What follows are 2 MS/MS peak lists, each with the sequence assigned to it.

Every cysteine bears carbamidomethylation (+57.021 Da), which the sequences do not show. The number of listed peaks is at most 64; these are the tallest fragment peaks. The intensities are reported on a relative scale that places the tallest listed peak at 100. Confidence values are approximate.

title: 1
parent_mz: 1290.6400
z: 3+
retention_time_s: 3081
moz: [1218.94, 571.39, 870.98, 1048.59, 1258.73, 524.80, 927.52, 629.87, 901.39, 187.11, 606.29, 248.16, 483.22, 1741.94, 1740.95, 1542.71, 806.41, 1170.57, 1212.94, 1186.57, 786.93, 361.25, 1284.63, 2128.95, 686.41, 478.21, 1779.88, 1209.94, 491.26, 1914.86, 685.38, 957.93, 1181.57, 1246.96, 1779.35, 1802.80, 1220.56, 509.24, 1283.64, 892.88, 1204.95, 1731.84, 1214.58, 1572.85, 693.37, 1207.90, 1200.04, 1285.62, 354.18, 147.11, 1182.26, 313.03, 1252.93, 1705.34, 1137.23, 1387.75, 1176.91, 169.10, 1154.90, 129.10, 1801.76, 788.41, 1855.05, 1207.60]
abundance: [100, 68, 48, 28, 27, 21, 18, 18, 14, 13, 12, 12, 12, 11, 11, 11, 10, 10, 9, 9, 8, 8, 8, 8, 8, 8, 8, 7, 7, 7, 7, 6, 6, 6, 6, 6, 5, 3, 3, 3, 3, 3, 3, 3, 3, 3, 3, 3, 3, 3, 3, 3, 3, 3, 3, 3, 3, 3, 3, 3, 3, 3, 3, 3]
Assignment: VPPCQEPPPAQDLSPCQDLPAGQEPLPHQDPLLTK (90%)
Cleavages seen: 10 of 34 | Source protein: Regulator of G-protein signaling 3 (RGS3, P49796) | Protein positions: 764-798 | Species: Homo sapiens | Observed mass: 3868.898 Da | Order not shown by the fragments: V1-D18, P20-A21, G22-E24, P25-L26, P27-Q29, P31-L32
Fragment assignments:
- 147.11: y1
- 248.16: y2
- 361.25: y3
- 571.39: y5
- 686.41: y6
- 1048.59: y9
- 524.80: y9²⁺
- 1258.73: y11
- 629.87: y11²⁺
- 1572.85: y14
- 786.93: y14²⁺
- 1740.95: y16
- 870.98: y16²⁺
- 927.52: y17²⁺
- 129.10: y1-H2O
- 685.38: y12-H2O²⁺
- 1779.88: y32-H2O²⁺
- 1284.63: parent-H2O³⁺
- 169.10: internal-PA
- 354.18: internal-PAGQ
- 478.21: internal-PHQD
- 483.22: internal-PAGQE
- 491.26: internal-PPPAQ
- 509.24: internal-PPAQD
- 606.29: internal-PPPAQD

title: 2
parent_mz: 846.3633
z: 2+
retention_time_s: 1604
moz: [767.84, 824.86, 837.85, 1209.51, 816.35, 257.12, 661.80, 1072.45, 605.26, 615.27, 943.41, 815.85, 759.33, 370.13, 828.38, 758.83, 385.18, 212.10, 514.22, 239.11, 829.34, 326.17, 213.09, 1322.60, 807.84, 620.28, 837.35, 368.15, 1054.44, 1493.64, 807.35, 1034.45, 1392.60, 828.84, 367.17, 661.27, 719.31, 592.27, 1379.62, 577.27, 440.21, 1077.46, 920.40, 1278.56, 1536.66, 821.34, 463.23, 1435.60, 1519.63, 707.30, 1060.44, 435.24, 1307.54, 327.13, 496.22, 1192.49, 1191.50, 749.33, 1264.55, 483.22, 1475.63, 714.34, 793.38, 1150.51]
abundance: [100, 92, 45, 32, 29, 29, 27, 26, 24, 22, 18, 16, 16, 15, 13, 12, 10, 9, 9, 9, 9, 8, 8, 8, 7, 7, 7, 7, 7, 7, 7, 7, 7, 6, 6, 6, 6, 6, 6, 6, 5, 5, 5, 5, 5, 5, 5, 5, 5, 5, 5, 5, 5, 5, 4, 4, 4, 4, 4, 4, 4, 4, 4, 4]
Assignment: [+43.0058]-NPDLHEDNVTEQTH (99%)
Cleavages seen: 13 of 13 | Source protein: SWI/SNF complex subunit SMARCC2 (SMARCC2, Q8TAQ2) | Protein positions: 409-422 | Species: Homo sapiens | Observed mass: 1690.712 Da | Order not shown by the fragments: none
Fragment assignments:
- 257.12: y2
- 385.18: y3
- 514.22: y4
- 615.27: y5
- 714.34: y6
- 828.38: y7
- 943.41: y8
- 1072.45: y9
- 1209.51: y10
- 605.26: y10²⁺
- 1322.60: y11
- 661.80: y11²⁺
- 719.31: y12²⁺
- 767.84: y13²⁺
- 370.13: b3
- 483.22: b4
- 620.28: b5
- 1077.46: b9
- 1307.54: b11
- 1435.60: b12
- 1536.66: b13
- 239.11: y2-H2O
- 367.17: y3-H2O
- 368.15: y3-NH3
- 496.22: y4-H2O
- 1054.44: y9-H2O
- 1191.50: y10-H2O
- 1192.49: y10-NH3
- 758.83: y13-H2O²⁺
- 759.33: y13-NH3²⁺
- 1519.63: b13-NH3
- 837.35: parent-H2O²⁺
- 837.85: parent-NH3²⁺
- 213.09: internal-PD
- 326.17: internal-PDL
- 463.23: internal-PDLH
- 592.27: internal-PDLHE
- 707.30: internal-PDLHED

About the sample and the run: organism=Homo sapiens. The fragmentation method was HCD.